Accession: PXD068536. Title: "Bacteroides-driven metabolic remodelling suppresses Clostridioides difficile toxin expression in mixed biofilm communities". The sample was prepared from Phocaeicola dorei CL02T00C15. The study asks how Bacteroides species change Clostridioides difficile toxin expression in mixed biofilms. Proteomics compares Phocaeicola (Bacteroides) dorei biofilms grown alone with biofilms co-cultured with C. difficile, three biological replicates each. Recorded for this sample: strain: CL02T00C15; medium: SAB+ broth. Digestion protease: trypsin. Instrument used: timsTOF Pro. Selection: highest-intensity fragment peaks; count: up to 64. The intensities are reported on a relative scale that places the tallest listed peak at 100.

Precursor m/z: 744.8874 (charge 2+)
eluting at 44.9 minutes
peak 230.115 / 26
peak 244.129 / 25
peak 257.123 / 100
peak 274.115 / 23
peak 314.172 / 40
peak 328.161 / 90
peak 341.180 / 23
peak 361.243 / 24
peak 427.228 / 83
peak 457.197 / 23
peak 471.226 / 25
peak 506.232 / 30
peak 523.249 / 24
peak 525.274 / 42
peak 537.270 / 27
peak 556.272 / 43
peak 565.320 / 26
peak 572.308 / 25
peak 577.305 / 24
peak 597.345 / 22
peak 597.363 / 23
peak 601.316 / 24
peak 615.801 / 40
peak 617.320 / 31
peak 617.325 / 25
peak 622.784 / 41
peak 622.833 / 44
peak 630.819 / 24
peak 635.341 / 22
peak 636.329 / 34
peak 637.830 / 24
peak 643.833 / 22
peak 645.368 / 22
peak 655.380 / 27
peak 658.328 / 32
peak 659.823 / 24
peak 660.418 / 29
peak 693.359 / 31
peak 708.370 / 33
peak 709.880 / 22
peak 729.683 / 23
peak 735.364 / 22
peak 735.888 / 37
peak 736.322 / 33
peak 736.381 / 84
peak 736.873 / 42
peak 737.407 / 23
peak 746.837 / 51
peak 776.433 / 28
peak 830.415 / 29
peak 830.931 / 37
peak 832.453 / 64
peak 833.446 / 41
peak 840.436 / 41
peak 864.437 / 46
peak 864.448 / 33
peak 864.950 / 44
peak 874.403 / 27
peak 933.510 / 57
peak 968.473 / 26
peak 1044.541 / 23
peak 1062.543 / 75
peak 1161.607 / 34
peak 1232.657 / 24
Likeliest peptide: NAAAVETGDWITIK, moderate; alternatively NAAAVETGDWITLK, very weak
Precursor neutral mass: 1487.760 Da
Fragment annotation (first sequence): 257.123 b3, 328.161 b4, 361.243 y3, 427.228 b5, 556.272 b6, 572.308 y10-H2O 2+, 643.833 y12-NH3 2+, 735.888 precursor-H2O 2+, 736.381 precursor-NH3 2+, 832.453 y7, 933.510 y8, 1044.541 y9-H2O, 1062.543 y9, 1161.607 y10, 1232.657 y11